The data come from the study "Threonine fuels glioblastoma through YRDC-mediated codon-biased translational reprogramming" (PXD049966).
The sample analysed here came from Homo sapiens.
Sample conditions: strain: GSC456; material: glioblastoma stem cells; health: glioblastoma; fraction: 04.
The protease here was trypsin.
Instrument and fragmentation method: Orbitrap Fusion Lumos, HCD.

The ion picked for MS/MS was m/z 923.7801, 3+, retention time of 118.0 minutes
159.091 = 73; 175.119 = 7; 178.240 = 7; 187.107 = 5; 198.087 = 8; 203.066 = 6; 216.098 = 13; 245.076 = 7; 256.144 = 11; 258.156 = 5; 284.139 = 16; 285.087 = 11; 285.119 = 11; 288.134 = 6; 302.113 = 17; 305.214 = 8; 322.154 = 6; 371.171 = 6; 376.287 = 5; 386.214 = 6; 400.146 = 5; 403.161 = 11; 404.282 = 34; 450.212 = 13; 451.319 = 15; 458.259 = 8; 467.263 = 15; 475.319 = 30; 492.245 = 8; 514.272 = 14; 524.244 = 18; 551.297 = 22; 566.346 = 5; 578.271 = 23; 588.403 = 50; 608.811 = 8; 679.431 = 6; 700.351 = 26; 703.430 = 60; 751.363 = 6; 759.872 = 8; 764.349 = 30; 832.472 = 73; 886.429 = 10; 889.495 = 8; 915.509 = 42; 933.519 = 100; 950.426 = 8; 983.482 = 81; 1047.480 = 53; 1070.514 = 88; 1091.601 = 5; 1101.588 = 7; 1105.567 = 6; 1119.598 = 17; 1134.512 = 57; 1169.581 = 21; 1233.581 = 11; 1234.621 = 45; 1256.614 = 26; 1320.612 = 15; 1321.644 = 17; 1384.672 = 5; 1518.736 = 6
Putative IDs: {"(tmtpro)-VAIDETWDSQSVSPWWQQM(ox)R": "firm, 99%"}
PTMs: a TMTpro tag on the N-terminus and oxidation on M19 | Chemical formula: C117[13C]7H182N30[15N]2O38S | Precursor mass error: -0.2 ppm | Cleavages seen: 18 of 19 | Source protein: Rab3 GTPase-activating protein non-catalytic subunit (RAB3GAP2, Q9H2M9) | Protein positions: 806-825
Explained peaks:
* 175.119 = y1
* 322.154 = y2
* 450.212 = y3
* 578.271 = y4
* 764.349 = y5
* 950.426 = y6
* 1047.480 = y7
* 524.244 = y7(2+)
* 1134.512 = y8
* 1233.581 = y9
* 1320.612 = y10
* 404.282 = b1
* 475.319 = b2
* 588.403 = b3
* 703.430 = b4
* 832.472 = b5
* 933.519 = b6
* 1119.598 = b7
* 1234.621 = b8
* 258.156 = y2-CH4SO
* 386.214 = y3-CH4SO
* 514.272 = y4-CH4SO
* 700.351 = y5-CH4SO
* 886.429 = y6-CH4SO
* 983.482 = y7-CH4SO
* 492.245 = y7-CH4SO(2+)
* 1070.514 = y8-CH4SO
* 1169.581 = y9-CH4SO
* 1256.614 = y10-CH4SO
* 1384.672 = y11-CH4SO
* 915.509 = b6-H2O
* 1101.588 = b7-H2O
* 1518.736 = b11-H2O
* 376.287 = a1
* 1091.601 = a7
* 187.107 = int SV
* 198.087 = int SQ-H2O
* 203.066 = int DS
* 216.098 = int SQ
* 245.076 = int DE
* 256.144 = int PW-CO
* 284.139 = int PW
* 288.134 = int TW
* 302.113 = int WD
* 371.171 = int SPW
* 403.161 = int TWD
* 159.091 = imm. W
* 305.214 = whole tag